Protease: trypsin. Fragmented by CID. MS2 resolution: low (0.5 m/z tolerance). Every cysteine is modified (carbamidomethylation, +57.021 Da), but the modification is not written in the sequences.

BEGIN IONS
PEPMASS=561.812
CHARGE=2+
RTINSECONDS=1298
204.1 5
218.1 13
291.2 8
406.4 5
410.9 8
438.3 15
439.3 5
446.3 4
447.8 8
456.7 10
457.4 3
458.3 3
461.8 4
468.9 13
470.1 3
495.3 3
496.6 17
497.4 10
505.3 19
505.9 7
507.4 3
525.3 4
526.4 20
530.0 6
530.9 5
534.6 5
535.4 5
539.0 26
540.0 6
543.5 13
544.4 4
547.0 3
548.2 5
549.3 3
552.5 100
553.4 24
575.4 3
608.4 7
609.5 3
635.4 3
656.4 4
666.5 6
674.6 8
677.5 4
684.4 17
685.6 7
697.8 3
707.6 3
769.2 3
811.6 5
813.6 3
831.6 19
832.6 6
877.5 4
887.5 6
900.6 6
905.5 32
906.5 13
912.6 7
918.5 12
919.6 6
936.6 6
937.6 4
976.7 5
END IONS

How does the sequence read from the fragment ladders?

Given a precursor m/z of 561.812 and a charge of 2+, the neutral mass equals 1121.609 Da.

Beginning at water plus a proton (19.018), read the y ions from the C-terminus:
y2 218.1: +199.1 = a gap that fits A + K/Q (order open)
y4 446.3: +228.2 = a gap that fits D + L/I, or E + V, or M + P, or N + N (order open)
y5 575.4: +129.1 = E
y6 674.6: +99.2 = V
y7 811.6: +137.0 = H
y8 912.6: +101.0 = T
The gap from the last y ion to the whole peptide (MH+) is 210.0, which corresponds to a gap that fits L/I + P (order open)

b ions read from the N-terminal end; the starting point is a proton (1.007):
b 677.5: +676.5 = unidentified residues
b 905.5: +228.0 = a gap that fits D + L/I, or E + V, or M + P, or N + N (order open)
b 976.7: +71.2 = A
The last b ion falls 127.9 short of MH+ minus water, which corresponds to K/Q

Combined: {210.0}THVE{228.0}A(K/Q). These steps give only the mass of each gap.

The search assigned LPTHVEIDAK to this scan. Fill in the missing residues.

210.0 = LP (calculated 210.137)
228.0 = ID (calculated 228.111)
The whole peptide comes to 1121.608 Da, against 1121.609 measured.

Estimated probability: 0.99
Identified fragments:
218.1,y2
446.3,y4
456.7,y8^2+
505.3,y9^2+
552.5,precursor-18^2+
575.4,y5
656.4,y6-18
674.6,y6
677.5,b6
811.6,y7
887.5,b8-18
905.5,b8
906.5,b8 isotope
912.6,y8
976.7,b9